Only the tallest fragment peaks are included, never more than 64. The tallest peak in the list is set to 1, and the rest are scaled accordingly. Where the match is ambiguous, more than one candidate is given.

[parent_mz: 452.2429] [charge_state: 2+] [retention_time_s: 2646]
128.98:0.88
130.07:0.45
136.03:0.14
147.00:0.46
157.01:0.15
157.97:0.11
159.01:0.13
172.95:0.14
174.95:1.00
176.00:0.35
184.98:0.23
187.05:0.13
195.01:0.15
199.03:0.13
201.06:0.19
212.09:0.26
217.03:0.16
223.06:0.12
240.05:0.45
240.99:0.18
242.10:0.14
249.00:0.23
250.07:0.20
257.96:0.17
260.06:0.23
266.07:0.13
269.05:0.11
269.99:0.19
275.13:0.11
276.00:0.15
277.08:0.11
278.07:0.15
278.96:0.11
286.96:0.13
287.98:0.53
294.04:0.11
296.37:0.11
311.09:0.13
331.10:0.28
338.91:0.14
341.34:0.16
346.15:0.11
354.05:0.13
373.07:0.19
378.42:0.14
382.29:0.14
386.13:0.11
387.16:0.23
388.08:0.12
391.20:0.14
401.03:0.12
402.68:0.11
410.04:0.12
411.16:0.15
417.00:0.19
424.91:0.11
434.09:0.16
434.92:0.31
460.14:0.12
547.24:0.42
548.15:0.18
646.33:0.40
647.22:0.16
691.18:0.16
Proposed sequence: EQVSEAIK
Confidence: 0.99
Could also be: nothing close
Modified residues: none | Chemical formula: C38H66N10O15 | Theoretical neutral mass: 902.4709 Da | Precursor error: +0.4 ppm | Explained intensity: 28% | Protein match: Microtubule-actin cross-linking factor 1, isoforms 1/2/3/4/5 (MACF1, Q9UPN3) | Protein positions: 1479-1486 | Species: Homo sapiens | Observed mass: 902.471 Da | Order not fixed by the main ion series: E1-Q2
Peak labels: 128.98 is y1-H2O, 147.00 is y1, 240.05 is b2-H2O, 257.96 is b2, 260.06 is y2, 331.10 is y3, 460.14 is y4, 547.24 is y5, 548.15 is y5 M+1, 646.33 is y6, 647.22 is y6 M+1

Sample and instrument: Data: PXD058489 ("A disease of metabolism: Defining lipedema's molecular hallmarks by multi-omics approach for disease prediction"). Organism of origin: Homo sapiens. Experimental condition: run type: fraction series; material: subcutaneous adipose tissue; fraction: gel slice 1. Peptides were produced with trypsin as the protease. MS/MS acquired on Orbitrap Fusion Lumos. MS2 resolution: low (0.5 m/z tolerance).